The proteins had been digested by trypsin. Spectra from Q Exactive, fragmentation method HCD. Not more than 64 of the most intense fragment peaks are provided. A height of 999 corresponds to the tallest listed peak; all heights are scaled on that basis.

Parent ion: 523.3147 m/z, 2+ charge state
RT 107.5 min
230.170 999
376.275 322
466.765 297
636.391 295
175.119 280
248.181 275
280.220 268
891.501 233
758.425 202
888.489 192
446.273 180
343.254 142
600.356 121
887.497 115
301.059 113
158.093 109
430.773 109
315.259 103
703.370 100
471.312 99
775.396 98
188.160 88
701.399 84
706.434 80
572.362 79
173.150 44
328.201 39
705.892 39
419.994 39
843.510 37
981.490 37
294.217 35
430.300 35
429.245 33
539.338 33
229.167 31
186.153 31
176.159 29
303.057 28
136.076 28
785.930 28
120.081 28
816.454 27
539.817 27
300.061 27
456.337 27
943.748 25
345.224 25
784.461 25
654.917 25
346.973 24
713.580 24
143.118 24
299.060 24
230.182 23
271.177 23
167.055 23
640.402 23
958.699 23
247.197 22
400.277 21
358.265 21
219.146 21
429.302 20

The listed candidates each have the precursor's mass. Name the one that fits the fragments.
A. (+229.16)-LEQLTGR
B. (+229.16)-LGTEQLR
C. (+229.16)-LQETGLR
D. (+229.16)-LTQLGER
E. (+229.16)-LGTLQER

The answer is C, (+229.16)-LQETGLR.

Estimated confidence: very high, 98%
Identified fragments: cleaved tag at 230.170, y1 at 175.119, b5 at 758.425, y4 at 446.273, b1 at 343.254, b3 at 600.356, y1-NH3 at 158.093, a1 at 315.259, y6 at 703.370, b2 at 471.312, b4 at 701.399, a3 at 572.362, y3-NH3 at 328.201, y4-NH3 at 429.245, y3 at 345.224, y2-NH3 at 271.177